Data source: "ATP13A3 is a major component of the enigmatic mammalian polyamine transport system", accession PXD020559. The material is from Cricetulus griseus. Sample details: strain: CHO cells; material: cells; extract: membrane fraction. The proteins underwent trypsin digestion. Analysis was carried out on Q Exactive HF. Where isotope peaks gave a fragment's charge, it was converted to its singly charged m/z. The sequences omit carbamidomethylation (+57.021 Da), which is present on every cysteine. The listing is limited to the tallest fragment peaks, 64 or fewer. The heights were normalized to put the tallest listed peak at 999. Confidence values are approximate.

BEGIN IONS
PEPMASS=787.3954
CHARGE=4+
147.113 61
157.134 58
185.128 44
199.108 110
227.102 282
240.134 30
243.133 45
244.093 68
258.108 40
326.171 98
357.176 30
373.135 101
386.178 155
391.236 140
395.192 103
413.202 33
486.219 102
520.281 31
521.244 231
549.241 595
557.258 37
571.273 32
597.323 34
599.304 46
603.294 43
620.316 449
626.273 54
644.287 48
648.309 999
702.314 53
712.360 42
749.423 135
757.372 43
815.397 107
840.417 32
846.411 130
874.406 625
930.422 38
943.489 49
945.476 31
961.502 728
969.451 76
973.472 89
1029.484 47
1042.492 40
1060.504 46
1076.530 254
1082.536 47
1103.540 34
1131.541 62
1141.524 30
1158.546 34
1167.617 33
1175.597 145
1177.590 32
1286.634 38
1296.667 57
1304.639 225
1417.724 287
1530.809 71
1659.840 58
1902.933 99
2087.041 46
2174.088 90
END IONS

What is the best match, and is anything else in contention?
RDNYVPEVSALDQEIIEVDPDTKEMLK [0.99]

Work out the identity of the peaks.
- y1, 147.113
- internal AL-CO, 157.134
- internal AL, 185.128
- internal PE-CO, 199.108
- internal PE, 227.102
- internal EI, 243.133
- internal DQ, 244.093
- internal QE, 258.108
- internal VPE, 326.171
- internal LDQ, 357.176
- internal DQE, 373.135
- b3, 386.178
- y3, 391.236
- internal PEVS, 413.202
- internal LDQE, 486.219
- y4, 520.281
- a4, 521.244
- b4, 549.241
- internal PDTKE, 571.273
- internal PEVSAL, 597.323
- a5, 620.316
- b5, 648.309
- internal PDTKEM, 702.314
- y6, 749.423
- a7, 846.411
- b7, 874.406
- y8-H2O, 943.489
- a8, 945.476
- y8, 961.502
- b8, 973.472
- b9-H2O, 1042.492
- b9, 1060.504
- y9, 1076.530
- a10, 1103.540
- b10, 1131.541
- y10, 1175.597
- y11-H2O, 1286.634
- y11, 1304.639
- y12, 1417.724
- y13, 1530.809
- y14, 1659.840
- y16, 1902.933
- y18, 2087.041
- y19, 2174.088

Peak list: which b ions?
b3, b4, b5, b7, b8, b9 and b10.

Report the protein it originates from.
Small ribosomal subunit protein eS17 (RPS17, P63274), residues 81 to 107 (shared; other genes: 1).

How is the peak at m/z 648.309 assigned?
It is b5 at m/z 648.309: the first 5 residues (RDNYV), charge 1+.